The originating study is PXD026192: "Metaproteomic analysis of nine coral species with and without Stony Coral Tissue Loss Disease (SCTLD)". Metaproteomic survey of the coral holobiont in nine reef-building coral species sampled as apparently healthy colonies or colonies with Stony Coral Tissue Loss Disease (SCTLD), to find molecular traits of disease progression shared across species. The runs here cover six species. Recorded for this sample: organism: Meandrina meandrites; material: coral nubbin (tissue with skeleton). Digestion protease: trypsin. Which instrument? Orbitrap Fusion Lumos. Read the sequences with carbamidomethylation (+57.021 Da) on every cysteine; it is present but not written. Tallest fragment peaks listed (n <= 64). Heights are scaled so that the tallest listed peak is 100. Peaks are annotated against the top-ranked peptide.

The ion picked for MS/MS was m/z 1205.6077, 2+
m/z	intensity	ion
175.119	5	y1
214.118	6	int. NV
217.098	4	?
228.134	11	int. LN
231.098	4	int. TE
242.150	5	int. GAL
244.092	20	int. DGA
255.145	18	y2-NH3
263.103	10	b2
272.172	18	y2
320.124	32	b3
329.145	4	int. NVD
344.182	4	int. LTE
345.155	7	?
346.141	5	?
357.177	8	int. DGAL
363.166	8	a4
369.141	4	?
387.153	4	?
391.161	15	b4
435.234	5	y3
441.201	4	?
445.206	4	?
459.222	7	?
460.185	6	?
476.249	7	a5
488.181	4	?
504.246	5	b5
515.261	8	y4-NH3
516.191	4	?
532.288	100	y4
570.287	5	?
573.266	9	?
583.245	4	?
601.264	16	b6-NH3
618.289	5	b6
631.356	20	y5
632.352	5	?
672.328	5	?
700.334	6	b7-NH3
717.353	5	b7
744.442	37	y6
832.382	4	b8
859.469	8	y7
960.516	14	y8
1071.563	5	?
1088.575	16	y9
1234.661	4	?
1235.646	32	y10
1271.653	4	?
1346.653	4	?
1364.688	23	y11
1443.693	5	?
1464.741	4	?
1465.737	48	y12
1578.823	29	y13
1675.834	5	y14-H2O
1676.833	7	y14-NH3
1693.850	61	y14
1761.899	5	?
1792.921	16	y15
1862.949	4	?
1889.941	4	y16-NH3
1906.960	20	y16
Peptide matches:
1. FDGALNVDLTEFQTN[+0.9840]LVPYPR	0.70
2. FDGAINVDITEFQTN[+0.9840]LVPYPR	0.30
These differ only by I and L, which have the same mass.